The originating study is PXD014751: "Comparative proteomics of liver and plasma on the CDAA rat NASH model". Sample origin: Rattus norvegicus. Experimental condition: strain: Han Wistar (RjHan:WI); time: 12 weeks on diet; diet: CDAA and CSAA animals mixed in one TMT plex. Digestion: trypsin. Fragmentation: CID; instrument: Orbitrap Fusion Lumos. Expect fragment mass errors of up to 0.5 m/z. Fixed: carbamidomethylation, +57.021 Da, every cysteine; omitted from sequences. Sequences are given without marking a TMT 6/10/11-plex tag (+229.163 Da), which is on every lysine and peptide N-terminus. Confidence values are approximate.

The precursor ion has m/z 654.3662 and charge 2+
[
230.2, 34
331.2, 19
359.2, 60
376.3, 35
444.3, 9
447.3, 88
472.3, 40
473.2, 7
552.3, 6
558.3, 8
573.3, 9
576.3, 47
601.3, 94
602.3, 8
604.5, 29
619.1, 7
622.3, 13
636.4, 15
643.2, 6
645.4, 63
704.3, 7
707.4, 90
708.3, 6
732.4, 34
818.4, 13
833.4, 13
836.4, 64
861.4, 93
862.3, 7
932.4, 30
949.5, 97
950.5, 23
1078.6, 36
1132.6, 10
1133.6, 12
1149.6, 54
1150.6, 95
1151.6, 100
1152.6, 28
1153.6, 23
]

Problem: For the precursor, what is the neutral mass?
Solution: Neutral mass: 1306.718 Da; formula: (m/z − 1.00728) × 2.

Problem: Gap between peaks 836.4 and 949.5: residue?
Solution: The match is leucine or isoleucine (L/I): gap 113.1, residue mass 113.1.

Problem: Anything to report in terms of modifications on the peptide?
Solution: No, none to report.

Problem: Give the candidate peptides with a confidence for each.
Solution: ELEMEAK (99%)

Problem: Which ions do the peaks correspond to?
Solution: 376.3 = y1; 447.3 = y2; 576.3 = y3; 707.4 = y4; 836.4 = y5; 949.5 = y6; 359.2 = b1; 472.3 = b2; 601.3 = b3; 732.4 = b4; 861.4 = b5; 932.4 = b6; 558.3 = y3-H2O; 818.4 = y5-H2O; 331.2 = a1; 444.3 = a2; 573.3 = a3; 704.3 = a4; 833.4 = a5; 645.4 = precursor-H2O^2; 473.2 = b2+i; 602.3 = b3+i; 708.3 = y4+i; 862.3 = b5+i; 950.5 = y6+i

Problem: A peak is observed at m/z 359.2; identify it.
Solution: mz=359.2; ion=b1; description=the first residue (E), charge 1+

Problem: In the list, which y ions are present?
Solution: y1, y2, y3, y4, y5 and y6.

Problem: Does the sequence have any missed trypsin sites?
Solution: Count: 0.